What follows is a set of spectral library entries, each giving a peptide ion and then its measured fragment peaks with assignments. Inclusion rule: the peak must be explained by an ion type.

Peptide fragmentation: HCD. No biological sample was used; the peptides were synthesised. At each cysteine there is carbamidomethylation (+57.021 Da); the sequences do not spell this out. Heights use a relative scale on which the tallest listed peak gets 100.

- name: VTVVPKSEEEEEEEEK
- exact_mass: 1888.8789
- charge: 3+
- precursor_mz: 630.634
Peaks
102.055 = 4 immonium E
129.102 = 70 y1-H2O
130.086 = 10 y1-NH3
147.113 = 18 y1
171.149 = 17 internal VV-CO
173.128 = 60 a2
183.113 = 19 b2-H2O
199.144 = 5 internal VV
201.123 = 49 b2
226.155 = 37 internal PK
241.082 = 5 internal EE-H2O
258.144 = 15 y2-H2O
259.092 = 7 internal EE
276.155 = 11 y2
282.181 = 27 b3-H2O
300.191 = 7 b3
313.187 = 5 internal PKS
387.187 = 6 y3-H2O
388.134 = 4 internal EEE
405.195 = 6 y3
442.233 = 4 internal PKSE
534.241 = 10 y4
571.273 = 8 internal PKSEE
663.287 = 9 y5
697.795 = 19 y11^2
700.314 = 9 internal PKSEEE
737.315 = 14 y12-H2O^2
746.320 = 100 y12^2
792.322 = 9 y6
795.856 = 13 y13^2
895.916 = 4 y15^2
896.414 = 6 y15^2 13C
921.368 = 9 y7
1050.411 = 10 y8
1179.458 = 7 y9
1248.474 = 7 y10-H2O
1266.485 = 41 y10
1394.571 = 8 y11
1491.643 = 17 y12
$$$$
Certainty: confident

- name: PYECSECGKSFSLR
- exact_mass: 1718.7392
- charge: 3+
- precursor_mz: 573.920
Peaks
133.043 = 15 immonium C(cam)
136.076 = 26 immonium Y
175.119 = 19 y1
186.124 = 10 internal GK
199.072 = 4 internal SE-H2O
217.081 = 4 internal SE
233.128 = 100 a2
261.123 = 31 b2
262.088 = 3 internal EC-CO
265.119 = 15 internal YE-CO
272.069 = 6 internal EC-H2O
288.204 = 5 y2
290.081 = 9 internal EC
293.113 = 13 internal YE
346.153 = 5 internal CGK
358.210 = 3 y3-NH3
359.102 = 10 internal ECS-H2O
369.219 = 3 y6^2
375.235 = 16 y3
377.112 = 10 internal ECS
390.166 = 16 b3
453.143 = 8 internal YEC
477.745 = 26 y8^2
522.303 = 23 y4
533.260 = 5 y9-H2O^2
542.266 = 7 y9^2
550.194 = 7 b4
567.916 = 4 parent-H2O^3
576.780 = 3 y10-H2O^2
585.782 = 24 y10^2
609.335 = 86 y5
637.225 = 4 b5
656.794 = 7 y11-H2O^2
657.285 = 10 y11-NH3^2
665.797 = 84 y11^2
721.313 = 53 y12-H2O^2
730.319 = 88 y12^2
737.432 = 13 y6
748.262 = 3 b6-H2O
777.425 = 3 y7-NH3
794.455 = 42 y7
802.844 = 5 y13-H2O^2
803.334 = 6 y13-NH3^2
811.851 = 94 y13^2
937.453 = 3 y8-NH3
954.482 = 40 y8
1083.525 = 14 y9
1170.561 = 25 y10
1330.589 = 11 y11
$$$$
Certainty: confident